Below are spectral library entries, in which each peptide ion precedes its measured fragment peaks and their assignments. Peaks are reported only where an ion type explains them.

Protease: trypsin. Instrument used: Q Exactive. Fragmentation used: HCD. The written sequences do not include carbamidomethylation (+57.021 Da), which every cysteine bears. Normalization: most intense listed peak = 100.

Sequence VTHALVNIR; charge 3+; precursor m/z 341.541
110.072 ... 100 immonium H,
175.119 ... 75 y1,
173.129 ... 66 a2,
402.245 ... 45 y3,
288.203 ... 41 y2,
685.436 ... 39 y6,
409.218 ... 29 b4,
501.316 ... 22 y4,
271.177 ... 17 y2-17,
522.304 ... 16 b5,
385.219 ... 15 y3-17,
614.400 ... 15 y5,
158.093 ... 14 y1-17,
310.151 ... 14 internal THA,
338.183 ... 13 b3,
411.751 ... 11 y7^2+,
423.238 ... 10 internal THAL,
201.124 ... 8 b2,
462.276 ... 7 y8^2+
Chance of being right: 0.99

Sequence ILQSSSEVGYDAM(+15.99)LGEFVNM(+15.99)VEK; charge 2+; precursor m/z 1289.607
1734.780 ... 100 y15,
1670.772 ... 95 y15-64,
636.304 ... 71 y5,
1068.504 ... 69 y9,
882.437 ... 49 y7,
1399.658 ... 45 y12,
355.233 ... 44 b3,
1181.596 ... 40 y10,
1514.696 ... 40 y13,
1833.870 ... 34 y16,
735.365 ... 33 y6,
745.374 ... 32 b7,
727.365 ... 32 b7-18,
199.181 ... 31 a2,
1450.686 ... 31 y13-64,
101.072 ... 30 immonium Q,
1335.670 ... 29 y12-64,
1769.849 ... 29 y16-64,
844.443 ... 25 b8,
1613.748 ... 25 y14-64,
227.175 ... 25 b2,
1677.745 ... 24 y14,
522.259 ... 20 y4,
511.290 ... 18 b5-18,
1328.611 ... 18 y11,
242.150 ... 18 internal LQ,
276.156 ... 17 y2,
375.225 ... 17 y3,
901.460 ... 16 b9,
572.304 ... 15 y5-64,
442.266 ... 15 b4,
147.113 ... 9 y1,
598.321 ... 9 b6-18,
671.372 ... 8 y6-64,
216.098 ... 8 internal QS,
826.432 ... 8 b8-18,
1962.863 ... 8 y17,
728.354 ... 8 b7-17,
1064.512 ... 8 b10,
818.439 ... 8 y7-64,
529.301 ... 7 b5
Chance of being right: 0.99